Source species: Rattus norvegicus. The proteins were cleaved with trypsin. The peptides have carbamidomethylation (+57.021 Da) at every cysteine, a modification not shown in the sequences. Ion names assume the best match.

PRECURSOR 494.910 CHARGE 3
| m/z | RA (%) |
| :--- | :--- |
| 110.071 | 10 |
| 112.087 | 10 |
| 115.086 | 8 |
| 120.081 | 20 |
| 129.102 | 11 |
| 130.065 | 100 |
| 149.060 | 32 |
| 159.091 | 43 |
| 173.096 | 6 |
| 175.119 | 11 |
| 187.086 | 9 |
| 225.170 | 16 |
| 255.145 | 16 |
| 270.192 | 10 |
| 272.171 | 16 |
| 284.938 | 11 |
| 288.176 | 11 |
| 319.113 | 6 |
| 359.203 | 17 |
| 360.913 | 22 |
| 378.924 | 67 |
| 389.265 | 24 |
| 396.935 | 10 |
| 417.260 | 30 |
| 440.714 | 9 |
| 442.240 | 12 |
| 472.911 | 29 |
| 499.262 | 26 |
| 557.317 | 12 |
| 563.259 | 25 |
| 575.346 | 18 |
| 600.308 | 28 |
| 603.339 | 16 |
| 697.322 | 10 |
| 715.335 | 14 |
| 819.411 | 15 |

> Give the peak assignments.
175.12,y1 +R
272.17,y2 +P
359.20,y3 +S
563.26,y5 +GM[+15.9949]
270.19,b2 +RL
417.26,b3 +F
603.34,b4 +W
819.41,b6 +TD
255.15,y2-NH3
442.24,y4-CH4SO
499.26,y5-CH4SO
600.31,y6-CH4SO
715.34,y7-CH4SO
389.27,a3
575.35,a4
112.09,Imm-R-NH3
120.08,Imm-F
159.09,Imm-W

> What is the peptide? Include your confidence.
RLFWTDTGM[+15.9949]SPR (prob. 99%)